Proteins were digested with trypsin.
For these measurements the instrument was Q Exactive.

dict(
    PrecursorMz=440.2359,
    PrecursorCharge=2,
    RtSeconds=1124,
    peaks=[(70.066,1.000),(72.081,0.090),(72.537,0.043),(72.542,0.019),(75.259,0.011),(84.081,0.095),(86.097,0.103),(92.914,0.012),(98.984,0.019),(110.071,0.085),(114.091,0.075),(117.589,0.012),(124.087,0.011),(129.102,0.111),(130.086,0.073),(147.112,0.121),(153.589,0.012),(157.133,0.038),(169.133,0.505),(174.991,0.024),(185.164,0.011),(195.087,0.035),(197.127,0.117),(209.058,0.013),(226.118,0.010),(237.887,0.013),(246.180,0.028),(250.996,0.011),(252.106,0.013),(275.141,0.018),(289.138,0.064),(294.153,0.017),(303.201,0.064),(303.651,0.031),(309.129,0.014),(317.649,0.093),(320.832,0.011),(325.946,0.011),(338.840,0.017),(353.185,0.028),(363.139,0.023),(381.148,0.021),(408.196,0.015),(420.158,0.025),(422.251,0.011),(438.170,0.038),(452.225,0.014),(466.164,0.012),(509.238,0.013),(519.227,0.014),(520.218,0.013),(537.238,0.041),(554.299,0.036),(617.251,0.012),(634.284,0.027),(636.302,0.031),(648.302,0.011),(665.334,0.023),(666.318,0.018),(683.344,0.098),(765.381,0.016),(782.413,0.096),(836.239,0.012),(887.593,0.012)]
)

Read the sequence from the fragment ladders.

A neutral mass of 878.457 Da follows from the precursor at m/z 440.2359 with charge 2+.

Take water plus a proton (19.018) as the start and read the y series from the C-terminus:
y1 147.112: +128.094 = K
y2 246.180: +99.068 = V
y3 303.201: +57.021 = G
y5 554.299: +251.098 = a mass that would fit H + N
y6 683.344: +129.045 = E
y7 782.413: +99.069 = V
Subtracting the last y ion from MH+: 97.05 = P

b series from the N-terminal end, starting value H+ (1.007):
b2 197.127: +196.120 = a mass that would fit P + V
b? 634.284: +437.157 = a gap, not read here
How far from the last b ion to MH+ minus water? 227.17 = a mass that would fit K + V

Combined: PVE[gap 251.098]GVK. These steps give only the mass of each gap.

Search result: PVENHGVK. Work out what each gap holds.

Gap 251.098 -> NH (251.102)
Total: 878.461 Da calculated, 878.457 Da from the precursor.

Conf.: 99%
Ions assigned: y1 +K at 147.112 | y2 +V at 246.180 | y3 +G at 303.201 | y5 +NH at 554.299 | y6 +E at 683.344 | y7 +V at 782.413 | b2 +PV at 197.127 | b5++ +ENH at 289.138 | b6 +G at 634.284 | b6++ at 317.649 | y1-H2O at 129.102 | y1-NH3 at 130.086 | y4-H2O at 422.251 | y6-H2O at 665.334 | y6-NH3 at 666.318 | y7-NH3 at 765.381 | a2 at 169.133 | int HG at 195.087 | int NH at 252.106 | int HGV at 294.153 | int NHG at 309.129 | int ENH-H2O at 363.139 | int ENH at 381.148 | int NHGV at 408.196 | int ENHG at 438.170 | Imm-P at 70.066 | Imm-V at 72.081 | Imm-K-NH3 at 84.081 | Imm-H at 110.071